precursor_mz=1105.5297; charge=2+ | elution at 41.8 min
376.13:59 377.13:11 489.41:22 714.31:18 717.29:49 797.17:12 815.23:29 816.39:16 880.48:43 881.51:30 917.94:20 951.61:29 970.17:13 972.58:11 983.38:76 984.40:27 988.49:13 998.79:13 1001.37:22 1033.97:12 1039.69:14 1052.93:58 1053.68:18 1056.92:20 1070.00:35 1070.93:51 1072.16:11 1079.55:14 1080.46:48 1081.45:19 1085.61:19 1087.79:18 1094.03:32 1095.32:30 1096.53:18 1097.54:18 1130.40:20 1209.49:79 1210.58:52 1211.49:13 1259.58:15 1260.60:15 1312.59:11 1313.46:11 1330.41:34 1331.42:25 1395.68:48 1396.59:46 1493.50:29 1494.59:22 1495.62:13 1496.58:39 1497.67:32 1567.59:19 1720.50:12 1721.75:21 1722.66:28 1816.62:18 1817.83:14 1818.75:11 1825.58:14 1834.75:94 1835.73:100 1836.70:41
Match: N[+0.9840]GVLEEATWEEAYDLITQK (fairly high)
Modified residues: deamidation on N1
Elemental formula: C98H148N22O36
Error: +1.0 ppm
Share of listed intensity explained: 67%
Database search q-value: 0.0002
Measured neutral mass: 2209.045 Da
Fragment annotation: {"376.13": "y3", "489.41": "y4", "717.29": "y6", "880.48": "y7", "951.61": "y8", "1080.46": "y9", "1209.49": "y10", "1395.68": "y11", "1496.58": "y12", "1567.59": "y13", "970.17": "y16^2+", "714.31": "b7", "815.23": "b8", "1001.37": "b9", "1130.40": "b10", "1259.58": "b11", "1330.41": "b12", "1493.50": "b13", "1721.75": "b15", "1834.75": "b16", "797.17": "b8-18", "983.38": "b9-18", "1313.46": "b12-17", "377.13": "y3 isotope", "816.39": "b8 isotope", "881.51": "y7 isotope", "984.40": "b9-18 isotope", "1081.45": "y9 isotope", "1210.58": "y10 isotope", "1260.60": "b11 isotope", "1331.42": "b12 isotope", "1396.59": "y11 isotope", "1494.59": "b13 isotope", "1497.67": "y12 isotope", "1835.73": "b16 isotope"}

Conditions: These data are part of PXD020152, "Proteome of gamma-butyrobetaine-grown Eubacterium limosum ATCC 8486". Material from Eubacterium limosum was analysed. Sample details: strain: ATCC 8486; genome: CP019962.1; material: cells; treatment: gamma-butyrobetaine as growth substrate; dose: 50 mM; medium: defined anaerobic low salt medium. The digesting enzyme was trypsin. Acquisition was done on Orbitrap Fusion. Fragment masses are of low resolution, good to about 0.5 m/z.